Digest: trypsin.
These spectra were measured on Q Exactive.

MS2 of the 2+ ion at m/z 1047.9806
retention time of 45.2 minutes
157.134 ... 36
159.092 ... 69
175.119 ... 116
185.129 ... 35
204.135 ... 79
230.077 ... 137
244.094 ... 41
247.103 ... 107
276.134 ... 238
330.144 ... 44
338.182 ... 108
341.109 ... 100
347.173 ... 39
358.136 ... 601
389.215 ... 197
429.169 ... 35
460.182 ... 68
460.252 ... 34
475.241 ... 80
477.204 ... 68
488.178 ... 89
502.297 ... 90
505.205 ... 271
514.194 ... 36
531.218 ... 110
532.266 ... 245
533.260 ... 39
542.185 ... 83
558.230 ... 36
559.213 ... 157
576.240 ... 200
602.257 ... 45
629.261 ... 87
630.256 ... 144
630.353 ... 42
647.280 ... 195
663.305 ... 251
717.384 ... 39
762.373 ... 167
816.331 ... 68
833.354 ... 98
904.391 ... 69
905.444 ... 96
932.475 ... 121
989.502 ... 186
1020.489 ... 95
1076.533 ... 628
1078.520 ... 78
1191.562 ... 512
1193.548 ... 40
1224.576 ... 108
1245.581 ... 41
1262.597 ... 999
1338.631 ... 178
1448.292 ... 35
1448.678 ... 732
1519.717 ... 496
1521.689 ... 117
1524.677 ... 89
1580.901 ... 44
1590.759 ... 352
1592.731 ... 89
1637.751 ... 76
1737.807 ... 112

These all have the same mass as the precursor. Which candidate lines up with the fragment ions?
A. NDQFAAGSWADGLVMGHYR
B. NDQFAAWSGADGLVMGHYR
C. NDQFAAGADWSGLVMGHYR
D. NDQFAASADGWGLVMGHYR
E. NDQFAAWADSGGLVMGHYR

E - NDQFAAWADSGGLVMGHYR. Matching b and y ions: 16 for A, 18 for B, 16 for C, 16 for D and 22 for E.

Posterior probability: 99%
Fragment assignments: 159.092 W immonium, 175.119 y1, 230.077 b2, 244.094 int DQ, 276.134 int QF, 330.144 a3, 338.182 y2, 341.109 b3-NH3, 347.173 int QFA, 358.136 b3, 460.182 int WADS, 475.241 y3, 488.178 b4-NH3, 505.205 b4, 532.266 y4, 558.230 b5-H2O, 559.213 b5-NH3, 576.240 b5, 629.261 b6-H2O, 630.256 b6-NH3, 647.280 b6, 663.305 y5, 762.373 y6, 816.331 b7-NH3, 833.354 b7, 904.391 b8, 932.475 y8, 989.502 y9, 1076.533 y10, 1191.562 y11, 1245.581 y12-NH3, 1262.597 y12, 1448.678 y13, 1519.717 y14, 1590.759 y15, 1737.807 y16